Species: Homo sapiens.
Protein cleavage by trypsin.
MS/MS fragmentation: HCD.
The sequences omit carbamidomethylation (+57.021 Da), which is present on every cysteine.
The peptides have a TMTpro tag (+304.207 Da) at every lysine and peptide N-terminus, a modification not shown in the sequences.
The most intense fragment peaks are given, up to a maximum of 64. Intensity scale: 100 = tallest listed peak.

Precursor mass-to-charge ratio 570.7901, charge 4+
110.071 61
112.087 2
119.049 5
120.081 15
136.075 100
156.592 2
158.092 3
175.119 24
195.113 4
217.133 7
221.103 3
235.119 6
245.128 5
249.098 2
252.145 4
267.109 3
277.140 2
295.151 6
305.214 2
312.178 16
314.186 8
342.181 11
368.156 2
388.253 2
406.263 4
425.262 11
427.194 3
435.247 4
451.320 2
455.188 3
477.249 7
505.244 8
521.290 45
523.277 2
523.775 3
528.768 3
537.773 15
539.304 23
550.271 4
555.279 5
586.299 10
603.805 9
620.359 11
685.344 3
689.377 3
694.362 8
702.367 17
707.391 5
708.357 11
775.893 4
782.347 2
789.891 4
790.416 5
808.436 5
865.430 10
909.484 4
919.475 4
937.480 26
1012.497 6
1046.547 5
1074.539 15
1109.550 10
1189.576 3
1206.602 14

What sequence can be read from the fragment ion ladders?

Charge 4+ and m/z 570.7901 put the neutral mass of the precursor at 2279.131 Da.

Starting from water plus a proton (19.018), the y series reads from the C-terminus:
y1 175.119: +156.101 = R
y2 312.178: +137.059 = H
y3 425.262: +113.084 = L/I
y4 539.304: +114.042 = N
y5 702.367: +163.063 = Y
y6 865.430: +163.063 = Y
y7 1012.497: +147.067 = F
y8 1109.550: +97.053 = P
y9 1206.602: +97.052 = P
From the final y ion to the whole peptide (MH+): 1073.54 = unidentified residues

b ladder from the N-terminus, baseline proton = 1.007:
b1 406.263: +405.256 = T with the terminal +304.21
b2 521.290: +115.027 = D
b3 620.359: +99.069 = V
b4 707.391: +87.032 = S
b5 808.436: +101.045 = T
b6 937.480: +129.044 = E
b7 1074.539: +137.059 = H

Answer: the peptide is TDVSTEHPPFYYNIHR, with calculated mass 2279.130 Da. Telling L from I takes more than these masses.

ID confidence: 99%
Peaks accounted for:
  110.071 H immonium
  112.087 R-17 immonium
  120.081 F immonium
  136.075 Y immonium
  156.592 y2^2+
  158.092 y1-17
  175.119 y1
  195.113 internal PP
  217.133 internal PF-28
  235.119 internal HP
  245.128 internal PF
  249.098 internal EH-18
  267.109 internal EH
  295.151 y2-17
  305.214 whole tag
  312.178 y2
  342.181 internal PPF
  368.156 internal TEH
  406.263 b1
  425.262 y3
  455.188 internal STEH
  505.244 internal PPFY
  521.290 b2
  528.768 b7-18^2+
  537.773 b7^2+
  539.304 y4
  555.279 y8^2+
  586.299 b8^2+
  603.805 y9^2+
  620.359 b3
  685.344 y5-17
  689.377 b4-18
  702.367 y5
  707.391 b4
  708.357 b10^2+
  782.347 internal PPFYYN
  789.891 b11^2+
  808.436 b5
  865.430 y6
  909.484 a6
  919.475 b6-18
  937.480 b6
  1012.497 y7
  1046.547 a7
  1074.539 b7
  1109.550 y8
  1189.576 y9-17
  1206.602 y9